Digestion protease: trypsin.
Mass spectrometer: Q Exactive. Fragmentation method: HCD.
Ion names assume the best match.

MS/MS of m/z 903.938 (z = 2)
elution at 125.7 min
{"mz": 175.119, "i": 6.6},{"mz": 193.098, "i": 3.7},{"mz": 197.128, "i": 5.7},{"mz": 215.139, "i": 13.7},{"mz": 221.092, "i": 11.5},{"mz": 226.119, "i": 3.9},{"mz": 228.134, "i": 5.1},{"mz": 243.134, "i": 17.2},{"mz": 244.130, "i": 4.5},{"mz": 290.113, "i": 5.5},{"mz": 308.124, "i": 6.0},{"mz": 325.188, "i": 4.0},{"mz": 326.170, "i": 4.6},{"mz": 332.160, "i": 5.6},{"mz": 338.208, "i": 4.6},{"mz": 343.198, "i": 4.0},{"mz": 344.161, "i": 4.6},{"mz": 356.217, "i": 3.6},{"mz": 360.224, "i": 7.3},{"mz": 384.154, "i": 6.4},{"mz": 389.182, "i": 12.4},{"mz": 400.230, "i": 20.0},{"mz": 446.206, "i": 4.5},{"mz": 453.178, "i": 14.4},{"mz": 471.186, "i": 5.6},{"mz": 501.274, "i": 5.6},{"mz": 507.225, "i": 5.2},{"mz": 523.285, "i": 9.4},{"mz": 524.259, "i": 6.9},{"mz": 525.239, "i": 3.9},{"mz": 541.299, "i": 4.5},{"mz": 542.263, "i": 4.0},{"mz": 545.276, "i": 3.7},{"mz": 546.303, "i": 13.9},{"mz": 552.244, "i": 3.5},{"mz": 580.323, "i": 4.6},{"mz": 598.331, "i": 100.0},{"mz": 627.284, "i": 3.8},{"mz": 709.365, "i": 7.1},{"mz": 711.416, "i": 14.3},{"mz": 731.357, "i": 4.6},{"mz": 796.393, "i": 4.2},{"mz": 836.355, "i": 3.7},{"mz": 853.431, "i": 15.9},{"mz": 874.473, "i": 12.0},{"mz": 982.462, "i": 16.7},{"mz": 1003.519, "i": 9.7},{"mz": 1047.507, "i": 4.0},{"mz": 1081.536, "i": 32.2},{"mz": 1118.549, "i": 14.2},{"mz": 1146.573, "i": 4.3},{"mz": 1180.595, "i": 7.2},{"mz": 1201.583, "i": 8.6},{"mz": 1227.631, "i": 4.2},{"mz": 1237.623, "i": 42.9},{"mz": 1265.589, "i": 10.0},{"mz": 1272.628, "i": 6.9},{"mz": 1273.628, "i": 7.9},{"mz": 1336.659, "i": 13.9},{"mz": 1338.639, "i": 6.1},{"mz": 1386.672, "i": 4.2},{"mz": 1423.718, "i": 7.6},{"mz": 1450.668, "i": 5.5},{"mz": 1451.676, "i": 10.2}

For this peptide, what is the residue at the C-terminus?
K, lysine.

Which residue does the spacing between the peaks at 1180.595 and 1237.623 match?
For a gap of 57.028, the match is glycine (G), with residue mass 57.021.

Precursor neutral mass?
First m/z − 1.00728, then × 2: 1805.861 Da.

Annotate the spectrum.
| m/z | ion |
|---|---|
| 193.098 | a2 |
| 221.092 | b2 |
| 226.119 | int(SVG-18) |
| 244.130 | int(SVG) |
| 290.113 | int(GYS-18) |
| 308.124 | int(GYS) |
| 343.198 | y3-17 |
| 360.224 | y3 |
| 384.154 | b3 |
| 453.178 | b4-18 |
| 471.186 | b4 |
| 546.303 | y4 |
| 552.244 | b5-18 |
| 627.284 | b6 |
| 709.365 | y5 |
| 796.393 | y6 |
| 982.462 | y8 |
| 1081.536 | y9 |
| 1180.595 | y10 |
| 1237.623 | y11 |
| 1423.718 | y13 |

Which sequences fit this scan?
YGYSVGVVEGSYWNVK [secure, 99%]
Probable co-eluting peptide: ELLNAM(ox)DEYIPTPQR, 2+, precursor 903.44. Ions: y1 175.119, b2 243.134, b3 356.217, y3 400.230, y4 501.274, b5 541.299, y5 598.331, y6 711.416, y7 874.473, y8 1003.519, y9 1118.549, y10 1265.589, y12 1450.668